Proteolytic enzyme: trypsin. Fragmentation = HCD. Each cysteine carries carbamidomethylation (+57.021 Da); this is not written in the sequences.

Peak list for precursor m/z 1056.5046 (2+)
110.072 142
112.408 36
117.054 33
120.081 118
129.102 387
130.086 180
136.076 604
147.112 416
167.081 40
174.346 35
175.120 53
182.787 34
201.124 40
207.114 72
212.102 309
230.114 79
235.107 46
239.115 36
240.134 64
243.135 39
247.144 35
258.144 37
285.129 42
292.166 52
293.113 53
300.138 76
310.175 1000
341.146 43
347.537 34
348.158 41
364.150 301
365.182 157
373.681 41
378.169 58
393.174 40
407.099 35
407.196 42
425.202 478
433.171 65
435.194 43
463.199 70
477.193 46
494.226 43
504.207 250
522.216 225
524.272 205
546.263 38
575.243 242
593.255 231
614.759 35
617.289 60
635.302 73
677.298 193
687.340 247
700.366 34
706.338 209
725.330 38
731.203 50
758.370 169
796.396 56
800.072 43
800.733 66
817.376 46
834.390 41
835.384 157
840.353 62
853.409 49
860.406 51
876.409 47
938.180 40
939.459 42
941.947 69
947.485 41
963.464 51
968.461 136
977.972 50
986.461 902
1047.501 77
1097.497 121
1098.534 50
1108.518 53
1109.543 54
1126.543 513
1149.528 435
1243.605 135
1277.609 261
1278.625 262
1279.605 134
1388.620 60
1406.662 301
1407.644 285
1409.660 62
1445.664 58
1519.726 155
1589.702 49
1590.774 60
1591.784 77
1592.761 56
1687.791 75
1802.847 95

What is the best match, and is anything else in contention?
ASAYEALEKYPMAYVDYK, probability 99%

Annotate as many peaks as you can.
y1-18 (129.10) | y1-17 (130.09) | imm(Y) (136.08) | y1 (147.11) | internal AY-28 (207.11) | b3-18 (212.10) | b3 (230.11) | internal AY (235.11) | internal EK-18 (240.13) | internal LE (243.14) | internal EK (258.14) | y2-18 (292.17) | internal YE (293.11) | internal PMA (300.14) | y2 (310.18) | internal AYE (364.15) | a4 (365.18) | b4 (393.17) | y3-18 (407.20) | y3 (425.20) | internal YPMA (463.20) | a5 (494.23) | b5-18 (504.21) | b5 (522.22) | y4 (524.27) | b6-18 (575.24) | b6 (593.26) | internal PMAYVD (677.30) | y5 (687.34) | b7 (706.34) | y6 (758.37) | b8-18 (817.38) | b8 (835.38) | y14(2+) (860.41) | y15(2+) (941.95) | b9 (963.46) | y8-18 (968.46) | y8 (986.46) | precursor-18(2+) (1047.50) | b10-18 (1108.52) | b10 (1126.54) | y9 (1149.53) | y10 (1277.61) | y11 (1406.66) | b13-18 (1407.64) | y12 (1519.73) | y13 (1590.77) | y13 isotope (1591.78) | b15 (1687.79) | b16 (1802.85)